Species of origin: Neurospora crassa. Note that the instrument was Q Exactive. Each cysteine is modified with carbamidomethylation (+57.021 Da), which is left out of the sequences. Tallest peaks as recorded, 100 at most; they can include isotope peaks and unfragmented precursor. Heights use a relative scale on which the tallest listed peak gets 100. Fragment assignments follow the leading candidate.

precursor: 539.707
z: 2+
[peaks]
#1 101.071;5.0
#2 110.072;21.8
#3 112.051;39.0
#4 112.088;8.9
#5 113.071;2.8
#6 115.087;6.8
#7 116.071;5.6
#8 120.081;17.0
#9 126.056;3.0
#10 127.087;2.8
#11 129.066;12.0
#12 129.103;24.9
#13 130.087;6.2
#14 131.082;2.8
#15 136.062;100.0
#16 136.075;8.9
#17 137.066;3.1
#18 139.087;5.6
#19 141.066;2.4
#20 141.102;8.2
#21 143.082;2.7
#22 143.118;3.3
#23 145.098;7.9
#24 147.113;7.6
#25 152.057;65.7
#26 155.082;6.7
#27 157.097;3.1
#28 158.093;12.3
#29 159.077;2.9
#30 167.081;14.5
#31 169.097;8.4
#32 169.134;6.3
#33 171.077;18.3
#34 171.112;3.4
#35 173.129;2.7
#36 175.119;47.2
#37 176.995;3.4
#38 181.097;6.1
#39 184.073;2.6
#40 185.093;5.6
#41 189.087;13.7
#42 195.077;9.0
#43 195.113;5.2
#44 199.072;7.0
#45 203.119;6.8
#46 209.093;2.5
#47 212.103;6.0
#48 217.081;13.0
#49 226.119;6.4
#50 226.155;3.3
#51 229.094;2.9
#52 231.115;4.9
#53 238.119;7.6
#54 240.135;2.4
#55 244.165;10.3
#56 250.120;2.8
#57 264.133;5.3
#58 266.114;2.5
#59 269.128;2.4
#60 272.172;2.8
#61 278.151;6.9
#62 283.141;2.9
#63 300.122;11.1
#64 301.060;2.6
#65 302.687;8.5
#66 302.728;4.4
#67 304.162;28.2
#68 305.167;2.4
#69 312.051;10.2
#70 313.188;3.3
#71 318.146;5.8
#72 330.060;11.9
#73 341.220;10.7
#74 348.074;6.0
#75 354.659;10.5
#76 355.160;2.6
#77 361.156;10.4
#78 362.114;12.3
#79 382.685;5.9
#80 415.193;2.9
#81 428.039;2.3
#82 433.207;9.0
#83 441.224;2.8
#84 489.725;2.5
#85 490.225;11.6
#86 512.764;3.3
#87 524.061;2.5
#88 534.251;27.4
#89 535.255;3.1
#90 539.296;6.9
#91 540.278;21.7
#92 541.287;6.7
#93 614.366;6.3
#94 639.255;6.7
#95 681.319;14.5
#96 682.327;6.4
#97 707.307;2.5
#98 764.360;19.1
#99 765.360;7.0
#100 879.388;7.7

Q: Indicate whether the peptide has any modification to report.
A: Affirmative: phosphorylation on T3.

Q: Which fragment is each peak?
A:
ion	m/z
Imm-R-NH3	112.088
Imm-F	120.081
y1-NH3	158.093
y1	175.119
a2	189.087
b2-H2O	199.072
b2	217.081
b3-H3PO4	300.122
y2	304.162
y2 13C	305.167
y6-H3PO4 2+	382.685
y3-H2O	415.193
y3	433.207
y4	534.251
y4 13C	535.255
y5	681.319
y5 13C	682.327
y6-H3PO4	764.360
y6-H3PO4 13C	765.360
y7-H3PO4	879.388

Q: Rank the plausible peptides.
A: TDT(+79.97)FTEER [very high, 99%]